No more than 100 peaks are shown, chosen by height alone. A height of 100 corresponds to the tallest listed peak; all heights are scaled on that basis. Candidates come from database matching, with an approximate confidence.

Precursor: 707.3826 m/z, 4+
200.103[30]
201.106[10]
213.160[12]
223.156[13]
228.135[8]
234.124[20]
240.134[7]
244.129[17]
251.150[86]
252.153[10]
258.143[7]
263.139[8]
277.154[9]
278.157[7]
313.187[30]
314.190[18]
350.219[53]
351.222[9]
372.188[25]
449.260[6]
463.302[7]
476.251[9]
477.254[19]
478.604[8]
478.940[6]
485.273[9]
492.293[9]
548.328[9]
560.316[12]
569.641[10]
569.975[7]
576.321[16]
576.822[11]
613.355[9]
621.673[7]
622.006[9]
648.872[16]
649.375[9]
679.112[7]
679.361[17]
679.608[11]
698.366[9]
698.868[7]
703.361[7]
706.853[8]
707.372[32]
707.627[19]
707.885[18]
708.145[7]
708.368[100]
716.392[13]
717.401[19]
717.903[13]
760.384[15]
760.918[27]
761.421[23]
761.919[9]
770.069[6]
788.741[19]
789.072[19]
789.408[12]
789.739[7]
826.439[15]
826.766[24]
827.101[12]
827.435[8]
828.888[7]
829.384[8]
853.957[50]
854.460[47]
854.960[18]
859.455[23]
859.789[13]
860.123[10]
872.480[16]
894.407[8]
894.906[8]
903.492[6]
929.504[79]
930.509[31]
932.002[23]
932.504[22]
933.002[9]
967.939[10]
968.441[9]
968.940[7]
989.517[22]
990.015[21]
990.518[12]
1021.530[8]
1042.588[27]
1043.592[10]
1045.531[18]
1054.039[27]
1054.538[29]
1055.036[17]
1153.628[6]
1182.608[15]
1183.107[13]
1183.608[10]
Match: LHVLGSIEDGVWSHAVVRPVDEAGKR [secure]
Calculated mass: 2825.4937 Da
Error: +2.7 ppm
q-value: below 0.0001
Source protein: Non-ribosomal peptide synthase/polyketide synthase (MXAN_4299, Q1D4E9)
Location: 2274-2299
Neutral mass: 2825.501 Da
Order not fixed by the main ion series: G5-I7, V16-D21, E22-R26
Annotated peaks: 560.316 [y5] | 613.355 [y11²⁺] | 648.872 [y12²⁺] | 717.401 [y13²⁺] | 478.604 [y13³⁺] | 760.918 [y14²⁺] | 853.957 [y15²⁺] | 569.641 [y15³⁺] | 903.492 [y16²⁺] | 932.002 [y17²⁺] | 621.673 [y17³⁺] | 989.517 [y18²⁺] | 1054.039 [y19²⁺] | 1182.608 [y22²⁺] | 788.741 [y22³⁺] | 826.439 [y23³⁺] | 859.455 [y24³⁺] | 679.112 [y25⁴⁺] | 251.150 [b2] | 350.219 [b3] | 463.302 [b4] | 1021.530 [b10] | 1045.531 [y19-NH3²⁺] | 223.156 [a2] | 213.160 [int(VL)] | 240.134 [int(LGS-H2O)] | 258.143 [int(LGS)] | 252.153 [b2 13C] | 351.222 [b3 13C] | 478.940 [y13³⁺ 13C] | 569.975 [y15³⁺ 13C] | 622.006 [y17³⁺ 13C] | 649.375 [y12²⁺ 13C] | 679.361 [y25⁴⁺ 13C] | 679.608 [y25⁴⁺ 13C2] | 717.903 [y13²⁺ 13C] | 761.421 [y14²⁺ 13C] | 761.919 [y14²⁺ 13C2] | 789.072 [y22³⁺ 13C] | 789.408 [y22³⁺ 13C2] | 789.739 [y22³⁺ 13C3] | 826.766 [y23³⁺ 13C] | 827.101 [y23³⁺ 13C2] | 827.435 [y23³⁺ 13C3] | 854.460 [y15²⁺ 13C] | 854.960 [y15²⁺ 13C2] | 859.789 [y24³⁺ 13C] | 860.123 [y24³⁺ 13C2] | 932.504 [y17²⁺ 13C] | 933.002 [y17²⁺ 13C2] | 990.015 [y18²⁺ 13C] | 990.518 [y18²⁺ 13C2] | 1054.538 [y19²⁺ 13C] | 1055.036 [y19²⁺ 13C2] | 1183.107 [y22²⁺ 13C] | 1183.608 [y22²⁺ 13C2]

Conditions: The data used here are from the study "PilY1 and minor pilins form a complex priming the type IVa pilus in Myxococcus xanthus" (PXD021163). This one is from Myxococcus xanthus DK 1622. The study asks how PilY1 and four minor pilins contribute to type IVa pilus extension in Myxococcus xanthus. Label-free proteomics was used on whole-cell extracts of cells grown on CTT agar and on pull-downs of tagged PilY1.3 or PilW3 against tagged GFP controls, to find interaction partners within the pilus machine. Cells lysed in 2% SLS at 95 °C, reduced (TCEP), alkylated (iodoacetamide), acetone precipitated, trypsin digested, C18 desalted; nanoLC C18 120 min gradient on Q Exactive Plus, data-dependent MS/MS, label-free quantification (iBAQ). Recorded for this sample: strain: DK1622 derivative. Enzyme: trypsin.